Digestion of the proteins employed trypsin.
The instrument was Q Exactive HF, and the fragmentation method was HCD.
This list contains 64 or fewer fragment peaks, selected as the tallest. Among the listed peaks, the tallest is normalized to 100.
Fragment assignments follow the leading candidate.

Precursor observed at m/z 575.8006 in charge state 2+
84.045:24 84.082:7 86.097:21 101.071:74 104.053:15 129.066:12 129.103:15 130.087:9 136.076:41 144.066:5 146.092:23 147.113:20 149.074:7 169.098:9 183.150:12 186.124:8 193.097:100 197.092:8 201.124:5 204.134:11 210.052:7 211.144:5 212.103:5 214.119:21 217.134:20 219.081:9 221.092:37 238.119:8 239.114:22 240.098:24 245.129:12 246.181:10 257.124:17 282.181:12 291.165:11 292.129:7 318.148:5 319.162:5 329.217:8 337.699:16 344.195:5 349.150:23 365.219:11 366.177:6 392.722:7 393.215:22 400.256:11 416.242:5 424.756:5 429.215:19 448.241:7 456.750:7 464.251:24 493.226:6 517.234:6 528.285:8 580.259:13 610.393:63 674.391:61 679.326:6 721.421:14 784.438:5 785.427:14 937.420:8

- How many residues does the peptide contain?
  A total of 10 residues.

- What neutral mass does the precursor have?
  Take the m/z, subtract 1.00728, multiply what remains by 2, and you get 1149.587 Da.

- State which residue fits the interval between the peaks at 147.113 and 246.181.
  Spacing 99.068 -> valine (V), residue mass 99.068.

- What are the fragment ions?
  147.113 [y1]; 246.181 [y2]; 393.215 [y3]; 464.251 [y4]; 674.391 [y6]; 337.699 [y6++]; 221.092 [b2]; 349.150 [b3]; 129.103 [y1-H2O]; 130.087 [y1-NH3]; 329.217 [y3-CH4SO]; 400.256 [y4-CH4SO]; 610.393 [y6-CH4SO]; 785.427 [y7-NH3]; 193.097 [a2]; 282.181 [int PIA]; 318.148 [int AM(ox)V]; 429.215 [int PIAM(ox)]; 528.285 [int PIAM(ox)V]; 84.045 [immonium Q-NH3]; 84.082 [immonium K-NH3]; 86.097 [immonium L/I]; 101.071 [immonium Q]; 104.053 [immonium M]; 136.076 [immonium Y]

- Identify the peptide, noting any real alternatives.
  GYQQPIAM(ox)VK (99%)

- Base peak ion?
  The ion a2 gives the peak at m/z 193.097; it corresponds to the first 2 residues (GY), charge 1+, minus CO.

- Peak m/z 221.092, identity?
  m/z 221.092 is b2: the first 2 residues (GY), charge 1+.